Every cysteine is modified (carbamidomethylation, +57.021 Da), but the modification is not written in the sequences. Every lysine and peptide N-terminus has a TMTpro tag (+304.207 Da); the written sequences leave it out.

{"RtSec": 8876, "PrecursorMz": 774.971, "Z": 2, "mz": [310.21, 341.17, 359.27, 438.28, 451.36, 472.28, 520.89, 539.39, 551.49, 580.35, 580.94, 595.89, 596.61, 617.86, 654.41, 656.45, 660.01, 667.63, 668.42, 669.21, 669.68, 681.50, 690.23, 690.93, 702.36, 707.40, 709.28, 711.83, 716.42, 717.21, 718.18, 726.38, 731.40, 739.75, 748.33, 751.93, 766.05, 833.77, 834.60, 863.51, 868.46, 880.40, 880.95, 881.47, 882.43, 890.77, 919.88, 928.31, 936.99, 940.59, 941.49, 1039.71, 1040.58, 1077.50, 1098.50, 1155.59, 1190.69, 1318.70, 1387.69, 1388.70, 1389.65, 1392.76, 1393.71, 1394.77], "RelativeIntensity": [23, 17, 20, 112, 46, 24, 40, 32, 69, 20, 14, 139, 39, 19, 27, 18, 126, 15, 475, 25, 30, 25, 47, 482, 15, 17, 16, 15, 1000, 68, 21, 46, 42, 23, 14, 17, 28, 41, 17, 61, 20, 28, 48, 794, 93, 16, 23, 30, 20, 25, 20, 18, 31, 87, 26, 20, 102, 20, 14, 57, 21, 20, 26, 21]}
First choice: TGAFSIPVIQIV
Match confidence: 85%
Modifications: only the fixed ones; Molecular formula: C67[13C]7H122N14[15N]2O19; Calculated mass: 1547.9248 Da; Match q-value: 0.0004; Protein match: ATP-dependent RNA helicase DDX1 (Ddx1, Q91VR5); Organism: Mus musculus; Peptide ends: one end was not made by the enzyme
Peaks accounted for: b(6) = 881.47 | y(6) = 668.42 | b(9) = 1190.69 | b(6) isotope = 882.43 | b(8) = 1077.50 | b(6)-H2O = 863.51 | precursor-H2O^2+ = 766.05 | b(4) = 681.50 | y(4) = 472.28 | y(3) = 359.27 | b(10) = 1318.70

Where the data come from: The analysed material came from Mus musculus. Sample details: material: retina; mixed conditions: nine mouse strains at 4, 12 and 18 months, both sexes, plus pooled carrier channel. The protease used was trypsin. For these measurements the instrument was Orbitrap Eclipse and fragmentation was done by CID. The fragment scans are low resolution (about ±0.5 m/z).